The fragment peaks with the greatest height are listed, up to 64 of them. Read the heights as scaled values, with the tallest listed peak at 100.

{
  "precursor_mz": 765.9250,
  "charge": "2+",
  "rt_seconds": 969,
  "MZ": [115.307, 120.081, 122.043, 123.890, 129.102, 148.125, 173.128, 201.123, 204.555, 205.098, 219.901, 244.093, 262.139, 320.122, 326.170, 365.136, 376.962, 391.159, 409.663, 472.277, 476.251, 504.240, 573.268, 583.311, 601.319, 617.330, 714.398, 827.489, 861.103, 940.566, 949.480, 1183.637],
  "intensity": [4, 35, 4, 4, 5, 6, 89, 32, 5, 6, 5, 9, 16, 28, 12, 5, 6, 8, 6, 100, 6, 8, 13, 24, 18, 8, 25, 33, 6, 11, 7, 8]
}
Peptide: SIFGDALLIEPLDK (confidence 0.99)
Formula: C71H115N15O22
Theoretical neutral mass: 1529.8341 Da
Precursor mass error: +0.9 ppm
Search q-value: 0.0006
Precursor neutral mass: 1529.835 Da
Fragment annotation: [(120.081, "immonium F"), (129.102, "y1-H2O"), (173.128, "a2"), (201.123, "b2"), (205.098, "int FG"), (244.093, "int GDA"), (262.139, "y2"), (320.122, "int FGD"), (326.170, "int PLD"), (391.159, "int FGDA"), (472.277, "y4"), (573.268, "b6-H2O"), (583.311, "y5-H2O"), (601.319, "y5"), (714.398, "y6"), (827.489, "y7"), (940.566, "y8"), (1183.637, "y11")]

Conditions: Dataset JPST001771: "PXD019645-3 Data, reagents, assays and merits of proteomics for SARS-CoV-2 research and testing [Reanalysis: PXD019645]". Sample conditions: material: cells. Proteins were proteolysed with trypsin. Acquired on Orbitrap Fusion Lumos.